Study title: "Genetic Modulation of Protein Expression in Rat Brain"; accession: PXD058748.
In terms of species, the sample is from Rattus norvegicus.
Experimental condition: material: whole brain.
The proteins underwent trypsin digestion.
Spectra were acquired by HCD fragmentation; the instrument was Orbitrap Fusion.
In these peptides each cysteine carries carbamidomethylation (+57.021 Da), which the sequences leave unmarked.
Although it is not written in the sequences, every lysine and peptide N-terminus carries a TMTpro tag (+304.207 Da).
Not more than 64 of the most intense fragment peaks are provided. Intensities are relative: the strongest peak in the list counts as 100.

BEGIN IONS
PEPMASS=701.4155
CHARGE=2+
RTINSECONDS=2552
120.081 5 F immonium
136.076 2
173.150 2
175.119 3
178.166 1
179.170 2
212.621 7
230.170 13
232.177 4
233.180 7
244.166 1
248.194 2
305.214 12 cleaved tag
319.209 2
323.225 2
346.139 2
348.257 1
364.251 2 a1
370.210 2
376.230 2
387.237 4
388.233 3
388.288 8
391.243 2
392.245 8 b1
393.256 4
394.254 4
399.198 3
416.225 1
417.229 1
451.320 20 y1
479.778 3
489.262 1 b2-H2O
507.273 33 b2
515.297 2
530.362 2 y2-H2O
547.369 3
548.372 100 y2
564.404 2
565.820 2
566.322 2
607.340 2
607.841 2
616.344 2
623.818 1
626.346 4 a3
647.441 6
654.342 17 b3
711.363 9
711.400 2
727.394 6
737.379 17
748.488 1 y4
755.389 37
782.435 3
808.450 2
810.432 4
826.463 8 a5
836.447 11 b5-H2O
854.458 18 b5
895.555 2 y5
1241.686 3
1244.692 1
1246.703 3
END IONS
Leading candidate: SDFLSPK (85%)
PTMs: only the fixed ones | Formula: C52[13C]14H106N10[15N]4O18 | Calculated mass: 1400.8161 Da | Precursor mass error: +0.3 ppm